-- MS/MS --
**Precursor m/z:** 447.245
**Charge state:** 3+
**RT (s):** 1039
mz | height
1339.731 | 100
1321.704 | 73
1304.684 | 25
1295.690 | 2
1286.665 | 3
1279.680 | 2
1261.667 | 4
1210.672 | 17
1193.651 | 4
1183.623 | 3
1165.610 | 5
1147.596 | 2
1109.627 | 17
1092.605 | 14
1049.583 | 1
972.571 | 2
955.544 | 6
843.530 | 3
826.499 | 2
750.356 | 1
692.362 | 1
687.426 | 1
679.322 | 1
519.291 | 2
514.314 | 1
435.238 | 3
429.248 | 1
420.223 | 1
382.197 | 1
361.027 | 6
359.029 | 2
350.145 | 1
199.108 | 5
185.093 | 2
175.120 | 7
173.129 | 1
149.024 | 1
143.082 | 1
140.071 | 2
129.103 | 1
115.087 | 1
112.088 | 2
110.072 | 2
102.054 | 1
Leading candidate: ETHERGVSIRR (prob. 0.99)
PTMs: none
Calculated mass: 1338.7116 Da
Intensity explained: 26%
Bonds covered: 6 of 10
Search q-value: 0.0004
Precursor neutral mass: 1338.713 Da
Marked peaks: 1210.67: y10, 1109.63: y9, 1092.61: y9-NH3, 175.12: y1, 955.54: y8-NH3, 1165.61: b10, 1193.65: y10-NH3, 843.53: y7, 110.07: imm. H, 972.57: y8, 112.09: imm. R-NH3, 1147.60: b10-H2O, 826.50: y7-NH3, 102.05: a1, 514.31: y4-NH3, 350.15: b3-H2O, 687.43: y6

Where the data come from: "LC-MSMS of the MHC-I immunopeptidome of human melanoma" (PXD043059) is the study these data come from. This sample is of Homo sapiens origin. Undigested sample; no protease applied. Analysis was carried out on orbitrap.